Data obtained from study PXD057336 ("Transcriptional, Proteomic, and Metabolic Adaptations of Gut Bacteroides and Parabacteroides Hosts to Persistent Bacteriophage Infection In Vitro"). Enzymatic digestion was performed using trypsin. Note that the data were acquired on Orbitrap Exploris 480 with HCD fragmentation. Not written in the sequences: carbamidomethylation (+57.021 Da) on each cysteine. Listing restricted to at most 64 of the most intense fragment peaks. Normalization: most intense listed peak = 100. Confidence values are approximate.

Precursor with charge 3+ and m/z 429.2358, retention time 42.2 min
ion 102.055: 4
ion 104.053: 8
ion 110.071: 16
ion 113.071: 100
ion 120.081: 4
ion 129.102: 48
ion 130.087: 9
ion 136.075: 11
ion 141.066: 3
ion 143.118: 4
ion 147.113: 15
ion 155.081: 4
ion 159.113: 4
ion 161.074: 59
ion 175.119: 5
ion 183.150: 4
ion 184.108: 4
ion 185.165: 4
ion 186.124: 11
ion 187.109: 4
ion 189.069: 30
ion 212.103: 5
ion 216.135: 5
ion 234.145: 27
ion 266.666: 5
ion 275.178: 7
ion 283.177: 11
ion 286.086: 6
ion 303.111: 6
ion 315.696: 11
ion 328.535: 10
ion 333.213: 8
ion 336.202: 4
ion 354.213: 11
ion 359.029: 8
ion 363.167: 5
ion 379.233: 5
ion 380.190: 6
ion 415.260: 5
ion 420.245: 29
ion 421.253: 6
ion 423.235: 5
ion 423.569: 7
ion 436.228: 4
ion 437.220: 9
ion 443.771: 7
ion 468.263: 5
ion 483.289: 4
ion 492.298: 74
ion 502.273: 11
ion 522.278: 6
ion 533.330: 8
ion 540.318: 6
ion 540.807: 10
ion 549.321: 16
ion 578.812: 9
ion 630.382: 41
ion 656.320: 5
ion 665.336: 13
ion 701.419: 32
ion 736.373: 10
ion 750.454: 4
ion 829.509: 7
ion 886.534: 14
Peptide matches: {"GMNPGKAPLSVSK": "very strong"}
Modifications: none
Molecular formula: C55H96N16O17S
Explained intensity: 68%
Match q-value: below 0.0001
Organism: Bacteroides intestinalis
Observed mass: 1284.686 Da
Residues whose order the peaks leave open: G1-M2
Annotated peaks:
immonium M	104.053
y1-H2O+	129.102
y1-NH3+	130.087
y1+	147.113
int. PG	155.081
int. SV-CO	159.113
a2+	161.074
int. NP-CO	184.108
int. GK	186.124
int. SV	187.109
b2+	189.069
int. NP	212.103
y2-H2O+	216.135
y2+	234.145
int. PGK	283.177
b3-NH3+	286.086
b3+	303.111
y6++	315.696
y10+++	328.535
y3+	333.213
int. PGKA	354.213
y8++	415.260
y4+	420.245
precursor-H2O+++	423.235
precursor-H2O+++ isotope	423.569
y9++	443.771
y10-H2O++	483.289
y10++	492.298
y5+	533.330
y11-H2O++	540.318
y11-NH3++	540.807
y11++	549.321
y6+	630.382
b7+	656.320
y7+	701.419
y8+	829.509
y9+	886.534